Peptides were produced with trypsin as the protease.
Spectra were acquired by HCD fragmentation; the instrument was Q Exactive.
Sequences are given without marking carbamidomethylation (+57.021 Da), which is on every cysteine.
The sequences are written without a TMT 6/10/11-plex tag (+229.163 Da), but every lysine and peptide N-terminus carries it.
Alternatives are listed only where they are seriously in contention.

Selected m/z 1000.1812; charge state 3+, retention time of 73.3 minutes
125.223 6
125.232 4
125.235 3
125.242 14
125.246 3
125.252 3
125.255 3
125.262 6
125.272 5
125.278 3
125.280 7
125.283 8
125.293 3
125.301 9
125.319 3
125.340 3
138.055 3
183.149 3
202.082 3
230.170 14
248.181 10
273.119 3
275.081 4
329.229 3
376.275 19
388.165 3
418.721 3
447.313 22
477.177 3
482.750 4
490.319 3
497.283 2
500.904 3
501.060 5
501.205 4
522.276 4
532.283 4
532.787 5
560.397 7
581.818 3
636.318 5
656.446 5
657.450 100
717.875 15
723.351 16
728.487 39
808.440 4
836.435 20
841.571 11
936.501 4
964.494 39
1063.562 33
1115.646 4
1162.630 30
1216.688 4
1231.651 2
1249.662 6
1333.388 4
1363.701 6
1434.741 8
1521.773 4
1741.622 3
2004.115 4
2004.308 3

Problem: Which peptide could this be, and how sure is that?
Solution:
- YENSLQVVSNASCTTNCLAPLAK (near certain, 99%)

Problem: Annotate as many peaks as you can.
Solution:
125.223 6 unassigned
125.232 4 unassigned
125.235 3 unassigned
125.242 14 unassigned
125.246 3 unassigned
125.252 3 unassigned
125.255 3 unassigned
125.262 6 unassigned
125.272 5 unassigned
125.278 3 unassigned
125.280 7 unassigned
125.283 8 unassigned
125.293 3 unassigned
125.301 9 unassigned
125.319 3 unassigned
125.340 3 unassigned
138.055 3 unassigned
183.149 3 unassigned
202.082 3 internal-NS
230.170 14 tag ion
248.181 10 unassigned
273.119 3 internal-SNA
275.081 4 internal-NC
329.229 3 y(4)²⁺
376.275 19 y(1)
388.165 3 internal-NCL
418.721 3 unassigned
447.313 22 y(2)
477.177 3 internal-CTTN
482.750 4 unassigned
490.319 3 unassigned
497.283 2 unassigned
500.904 3 unassigned
501.060 5 unassigned
501.205 4 unassigned
522.276 4 b(2)
532.283 4 unassigned
532.787 5 unassigned
560.397 7 y(3)
581.818 3 unassigned
636.318 5 b(3)
656.446 5 unassigned
657.450 100 y(4)
717.875 15 unassigned
723.351 16 b(4)
728.487 39 y(5)
808.440 4 a(5)
836.435 20 b(5)
841.571 11 y(6)
936.501 4 a(6)
964.494 39 b(6)
1063.562 33 b(7)
1115.646 4 y(8)
1162.630 30 b(8)
1216.688 4 y(9)
1231.651 2 b(9)-H2O
1249.662 6 b(9)
1333.388 4 unassigned
1363.701 6 b(10)
1434.741 8 b(11)
1521.773 4 b(12)
1741.622 3 unassigned
2004.115 4 unassigned
2004.308 3 unassigned

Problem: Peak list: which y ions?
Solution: y1, y2, y3, y4, y5, y6, y8 and y9.

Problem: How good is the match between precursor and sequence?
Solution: The mass error is -2.9 ppm, as the calculated m/z is 1000.1841.